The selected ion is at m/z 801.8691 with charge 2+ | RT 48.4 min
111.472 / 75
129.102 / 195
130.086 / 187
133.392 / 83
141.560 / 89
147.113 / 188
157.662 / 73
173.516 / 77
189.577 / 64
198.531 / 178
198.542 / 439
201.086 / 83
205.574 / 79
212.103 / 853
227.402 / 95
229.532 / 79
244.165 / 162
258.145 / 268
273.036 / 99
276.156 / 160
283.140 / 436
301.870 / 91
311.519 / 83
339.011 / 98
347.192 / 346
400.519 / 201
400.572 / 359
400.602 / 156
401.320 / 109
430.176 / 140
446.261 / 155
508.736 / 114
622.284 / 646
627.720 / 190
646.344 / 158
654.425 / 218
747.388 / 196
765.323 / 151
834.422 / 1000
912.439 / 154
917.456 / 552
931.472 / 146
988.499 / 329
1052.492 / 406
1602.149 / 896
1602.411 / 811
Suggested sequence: [Gln->pyro-Glu]-QDLPNAM[Oxidation]STAEVAEK (99%)
Molecular formula: C66H107N17O27S
Theoretical neutral mass: 1601.7243 Da
Mass error: -0.4 ppm
Share of listed intensity explained: 46%
Backbone bonds with an ion: 9 of 14
Assigned peaks:
m/z 834.422: y8
m/z 622.284: b6
m/z 917.456: y9-64
m/z 283.140: int. PNA
m/z 1052.492: y10
m/z 347.192: y3
m/z 988.499: y10-64
m/z 258.145: y2-18
m/z 747.388: y7
m/z 129.102: y1-18
m/z 147.113: y1
m/z 130.086: y1-17
m/z 276.156: y2
m/z 646.344: y6
m/z 446.261: y4
m/z 430.176: int. PNAM[Oxidation]

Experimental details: The sample derives from Schistosoma mansoni. Sample details: material: esophageal fragment of adult worm; time: adult, 45 days after mouse infection. The digestion used trypsin. These spectra were measured on Q Exactive HF.